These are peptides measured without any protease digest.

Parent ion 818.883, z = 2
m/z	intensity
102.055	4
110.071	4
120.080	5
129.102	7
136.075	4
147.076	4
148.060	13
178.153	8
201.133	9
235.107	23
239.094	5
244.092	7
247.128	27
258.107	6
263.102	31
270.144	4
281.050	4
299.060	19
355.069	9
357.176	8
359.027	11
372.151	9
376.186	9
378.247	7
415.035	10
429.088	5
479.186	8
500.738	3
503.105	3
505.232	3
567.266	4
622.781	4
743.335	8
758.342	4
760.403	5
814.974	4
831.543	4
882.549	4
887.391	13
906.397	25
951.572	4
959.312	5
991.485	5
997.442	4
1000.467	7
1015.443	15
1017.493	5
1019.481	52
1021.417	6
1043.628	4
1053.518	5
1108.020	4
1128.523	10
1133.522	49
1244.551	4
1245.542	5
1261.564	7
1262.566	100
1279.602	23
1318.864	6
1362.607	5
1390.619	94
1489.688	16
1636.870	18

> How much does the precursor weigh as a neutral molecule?
1635.751 Da, found by subtracting 1.00728 from the m/z and multiplying the difference by 2.

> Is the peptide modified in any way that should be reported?
None to report.

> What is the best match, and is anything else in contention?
{"DFIETHYLNEQVE": 0.99}

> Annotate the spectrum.
148.060: y1
247.128: y2
1261.564: y10
263.102: b2
376.186: b3
505.232: b4
743.335: b6
906.397: b7
1019.481: b8
1133.522: b9
567.266: b9^2
1262.566: b10
1390.619: b11
1489.688: b12
357.176: y3-H2O
1244.551: b10-H2O
1245.542: b10-NH3
622.781: b10-H2O^2
235.107: a2
991.485: a8
244.092: int. NE
258.107: int. EQ
372.151: int. NEQ
102.055: immonium E
110.071: immonium H
120.080: immonium F
136.075: immonium Y

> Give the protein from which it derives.
Ferritin heavy chain (FTH1, O46414), residues 132 to 144 (other genes whose proteins hold it: 5).

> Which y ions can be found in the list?
y1, y2 and y10.